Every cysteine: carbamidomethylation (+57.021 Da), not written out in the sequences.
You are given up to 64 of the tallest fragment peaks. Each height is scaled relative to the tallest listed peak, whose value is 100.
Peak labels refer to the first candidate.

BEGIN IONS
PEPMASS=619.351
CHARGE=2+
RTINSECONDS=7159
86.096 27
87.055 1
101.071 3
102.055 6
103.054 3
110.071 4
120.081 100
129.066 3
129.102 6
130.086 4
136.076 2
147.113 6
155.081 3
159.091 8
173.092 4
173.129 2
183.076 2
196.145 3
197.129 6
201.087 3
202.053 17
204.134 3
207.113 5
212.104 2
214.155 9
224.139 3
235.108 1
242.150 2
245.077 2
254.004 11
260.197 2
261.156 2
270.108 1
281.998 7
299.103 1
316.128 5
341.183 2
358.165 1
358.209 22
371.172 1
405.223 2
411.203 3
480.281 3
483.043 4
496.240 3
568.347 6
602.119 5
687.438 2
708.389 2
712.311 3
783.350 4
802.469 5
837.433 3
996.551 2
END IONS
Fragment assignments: 147.113 y1; 261.156 y2; 358.209 y3; 568.347 y5; 996.551 y8; 242.150 b2; 129.102 y1-H2O; 130.086 y1-NH3; 341.183 y3-NH3; 224.139 b2-H2O; 411.203 b3-NH3; 101.071 a1; 214.155 a2; 86.096 immonium L/I; 87.055 immonium N; 102.055 immonium E; 159.091 immonium W
Top candidate: QIWEIPIPNK (very high)
Modified residues: none; Formula: C59H92N14O15; Backbone bonds with an ion: 5 of 9; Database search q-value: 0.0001; Observed mass: 1236.687 Da; Residues whose order the peaks leave open: Q1-I2, W3-I5, P6-I7

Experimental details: Sample details: organism: Helicobacter pylori. The proteins were cleaved with trypsin.